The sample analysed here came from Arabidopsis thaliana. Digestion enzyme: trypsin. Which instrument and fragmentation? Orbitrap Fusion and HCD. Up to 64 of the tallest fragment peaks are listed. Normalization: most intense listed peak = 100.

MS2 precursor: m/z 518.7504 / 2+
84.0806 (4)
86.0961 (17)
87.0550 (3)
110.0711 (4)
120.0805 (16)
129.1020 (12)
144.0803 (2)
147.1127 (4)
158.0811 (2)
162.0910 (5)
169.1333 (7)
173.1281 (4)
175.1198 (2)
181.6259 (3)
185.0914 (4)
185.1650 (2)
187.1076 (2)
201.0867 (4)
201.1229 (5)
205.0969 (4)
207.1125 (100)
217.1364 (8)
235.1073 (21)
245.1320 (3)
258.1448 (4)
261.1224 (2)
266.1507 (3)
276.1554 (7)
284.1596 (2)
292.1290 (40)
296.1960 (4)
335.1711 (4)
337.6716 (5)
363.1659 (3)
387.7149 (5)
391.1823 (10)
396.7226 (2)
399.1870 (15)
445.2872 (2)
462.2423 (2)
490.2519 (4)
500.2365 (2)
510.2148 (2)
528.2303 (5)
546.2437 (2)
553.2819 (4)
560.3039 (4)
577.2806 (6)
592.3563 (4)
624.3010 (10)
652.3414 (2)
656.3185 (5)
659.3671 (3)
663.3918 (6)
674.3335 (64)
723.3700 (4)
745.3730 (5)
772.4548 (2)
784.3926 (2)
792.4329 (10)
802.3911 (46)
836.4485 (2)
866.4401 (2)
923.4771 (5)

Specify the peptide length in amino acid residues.
Residue count: 10.

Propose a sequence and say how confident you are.
SFGAPSVDEK
Estimated confidence: 0.99

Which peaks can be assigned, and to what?
- a2, 207.1125
- y6, 674.3335
- y8, 802.3911
- b3, 292.1290
- b2, 235.1073
- imm(F), 120.0805
- int. PSVD, 399.1870
- y1-H2O, 129.1020
- y3, 391.1823
- y2, 276.1554
- y5, 577.2806
- y6-H2O, 656.3185
- y6²⁺, 337.6716
- int. PSVDE, 528.2303
- y7, 745.3730
- y1, 147.1127
- y4, 490.2519
- y2-H2O, 258.1448
- a4, 335.1711
- int. FG, 205.0969
- imm(K-NH3), 84.0806
- int. PS, 185.0914
- b4, 363.1659
- int. PSV-H2O, 266.1507
- int. PSV, 284.1596
- int. SV, 187.1076

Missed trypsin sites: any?
No site was missed.

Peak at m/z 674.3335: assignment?
The peak at m/z 674.3335 is assigned to y6, which represents the last 6 residues (PSVDEK), charge 1+.